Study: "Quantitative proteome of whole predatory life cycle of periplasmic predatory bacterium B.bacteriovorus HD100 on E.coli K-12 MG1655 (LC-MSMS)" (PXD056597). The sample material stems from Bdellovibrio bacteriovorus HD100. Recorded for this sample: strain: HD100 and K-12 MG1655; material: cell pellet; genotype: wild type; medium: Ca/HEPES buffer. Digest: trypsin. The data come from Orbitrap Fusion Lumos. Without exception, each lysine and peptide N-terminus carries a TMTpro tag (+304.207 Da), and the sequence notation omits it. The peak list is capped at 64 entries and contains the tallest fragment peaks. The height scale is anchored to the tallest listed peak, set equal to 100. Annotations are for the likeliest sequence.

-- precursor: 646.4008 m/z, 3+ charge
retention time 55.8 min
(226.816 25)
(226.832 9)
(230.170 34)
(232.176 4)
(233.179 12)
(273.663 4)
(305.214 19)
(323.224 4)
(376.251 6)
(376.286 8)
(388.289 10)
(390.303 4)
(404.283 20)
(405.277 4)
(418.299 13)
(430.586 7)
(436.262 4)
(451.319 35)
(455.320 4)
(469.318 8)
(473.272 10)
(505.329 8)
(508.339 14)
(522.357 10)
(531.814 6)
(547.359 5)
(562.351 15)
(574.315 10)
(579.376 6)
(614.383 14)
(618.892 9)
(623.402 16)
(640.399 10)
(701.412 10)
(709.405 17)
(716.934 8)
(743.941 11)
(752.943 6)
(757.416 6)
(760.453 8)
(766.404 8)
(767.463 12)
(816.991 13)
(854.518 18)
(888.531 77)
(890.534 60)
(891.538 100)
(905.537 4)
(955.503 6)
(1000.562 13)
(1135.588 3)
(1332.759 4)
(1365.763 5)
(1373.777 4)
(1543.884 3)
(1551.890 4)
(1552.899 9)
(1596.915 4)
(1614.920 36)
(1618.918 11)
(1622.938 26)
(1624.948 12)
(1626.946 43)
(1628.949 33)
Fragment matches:
451.32  y1 +K
614.38  y2 +Y
701.41  y3 +S
1000.56  y6 +GEL
716.93  y7 2+ +K
767.46  y8 2+ +T
404.28  b1 +V
505.33  b2 +T
469.32  b3 2+ +K
562.35  b5 2+ +GE
618.89  b6 2+ +L
743.94  b8 2+ +SY
376.29  a1
640.40  parent-H2O 3+
305.21  tag ion
First choice: VTKGELSYK
Conf.: almost certain, 99%
Mods: only the fixed ones; Calculated mass: 1936.1815 Da; Mass error: -0.5 ppm; Share of listed intensity explained: 21%; From protein: Probable transcriptional regulatory protein Bd1964 (Bd1964, P62033); Protein positions: 189-197; Observed mass: 1936.181 Da